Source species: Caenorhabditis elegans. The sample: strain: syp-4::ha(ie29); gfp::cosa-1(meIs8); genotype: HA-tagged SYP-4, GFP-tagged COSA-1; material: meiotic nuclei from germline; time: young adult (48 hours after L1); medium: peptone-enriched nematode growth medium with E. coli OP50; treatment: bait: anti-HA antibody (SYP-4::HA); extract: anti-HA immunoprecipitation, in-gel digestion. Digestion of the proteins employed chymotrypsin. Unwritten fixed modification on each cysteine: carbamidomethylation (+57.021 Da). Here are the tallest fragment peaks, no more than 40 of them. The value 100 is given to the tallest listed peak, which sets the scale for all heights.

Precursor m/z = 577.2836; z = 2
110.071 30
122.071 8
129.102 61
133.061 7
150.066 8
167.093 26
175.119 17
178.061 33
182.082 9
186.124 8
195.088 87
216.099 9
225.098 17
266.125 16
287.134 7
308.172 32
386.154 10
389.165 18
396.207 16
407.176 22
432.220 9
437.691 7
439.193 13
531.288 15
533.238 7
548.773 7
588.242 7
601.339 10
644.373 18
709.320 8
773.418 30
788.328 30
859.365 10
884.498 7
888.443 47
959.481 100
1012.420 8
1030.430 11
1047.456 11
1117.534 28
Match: GHADEIVQER [0.99]
PTMs: none
Formula: C47H76N16O18
Error: +0.3 ppm
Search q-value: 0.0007
Measured neutral mass: 1152.553 Da
Specificity: one end was not made by the enzyme
Order taken from the database: Q8-E9
Identified fragments: 110.071 imm(H), 167.093 a2, 175.119 y1, 195.088 b2, 266.125 b3, 287.134 y2-NH3, 432.220 y3, 531.288 y4, 548.773 y9++, 644.373 y5, 773.418 y6, 888.443 y7, 959.481 y8